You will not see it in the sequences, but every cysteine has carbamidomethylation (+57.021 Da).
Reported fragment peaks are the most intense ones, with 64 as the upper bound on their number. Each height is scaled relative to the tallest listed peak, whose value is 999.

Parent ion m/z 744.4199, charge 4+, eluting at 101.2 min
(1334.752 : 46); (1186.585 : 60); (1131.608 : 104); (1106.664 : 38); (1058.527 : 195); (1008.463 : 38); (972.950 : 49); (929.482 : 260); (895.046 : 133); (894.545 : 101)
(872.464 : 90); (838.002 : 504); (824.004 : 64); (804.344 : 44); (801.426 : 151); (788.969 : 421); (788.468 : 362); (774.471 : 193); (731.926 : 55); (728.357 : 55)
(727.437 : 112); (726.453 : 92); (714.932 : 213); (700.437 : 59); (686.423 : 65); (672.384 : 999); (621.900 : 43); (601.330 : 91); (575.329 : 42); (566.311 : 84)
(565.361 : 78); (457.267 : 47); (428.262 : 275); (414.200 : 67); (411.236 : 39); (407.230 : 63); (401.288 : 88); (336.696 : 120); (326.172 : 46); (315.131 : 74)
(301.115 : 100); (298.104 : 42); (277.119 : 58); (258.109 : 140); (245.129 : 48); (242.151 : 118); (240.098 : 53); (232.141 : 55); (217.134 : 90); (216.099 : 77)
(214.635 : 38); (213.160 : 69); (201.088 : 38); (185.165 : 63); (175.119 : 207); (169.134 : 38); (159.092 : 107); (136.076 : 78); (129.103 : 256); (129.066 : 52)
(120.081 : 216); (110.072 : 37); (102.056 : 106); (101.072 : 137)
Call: IVKPQILTHVIEGFVIQEGAEPFPVGR isolated at M+1 (fairly high)
PTMs: none | Formula: C139H221N35O37 | Calculated mass: 2972.6488 Da | Share of listed intensity explained: 72% | Protein: Polyhomeotic-like protein 2 (PHC2, Q8IXK0) | Protein positions: 563-589 | Species: Homo sapiens | Order not fixed by the main ion series: I1-V2, K3-V10, P24-V25
Assigned peaks: 101.07 immonium Q, 102.06 immonium E, 110.07 immonium H, 120.08 immonium F, 129.07 GA internal, 175.12 y1, 185.17 a2, 201.09 AE internal, 213.16 b2, 214.64 y4^2, 217.13 PF-CO internal, 232.14 y2, 240.10 QE-H2O internal, 242.15 QI internal, 245.13 PF internal, 258.11 QE internal, 315.13 QEG internal, 336.70 y6^2, 411.24 y4-NH3, 428.26 y4, 565.36 b10^2, 575.33 y5, 621.90 b11^2, 672.38 y6, 686.42 b12^2, 714.93 b13^2, 788.47 b14^2, 788.97 b14^2 iso1, 801.43 y7, 838.00 b15^2, 872.46 y8, 894.55 b16^2, 895.05 b16^2 iso1, 929.48 y9, 1058.53 y10, 1186.59 y11

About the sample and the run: Sampled organism(s): Homo sapiens. Recorded for this sample: material: kidney tissue; method: LC-MS/MS, Q Exactive HF. Fragment ions were generated by HCD.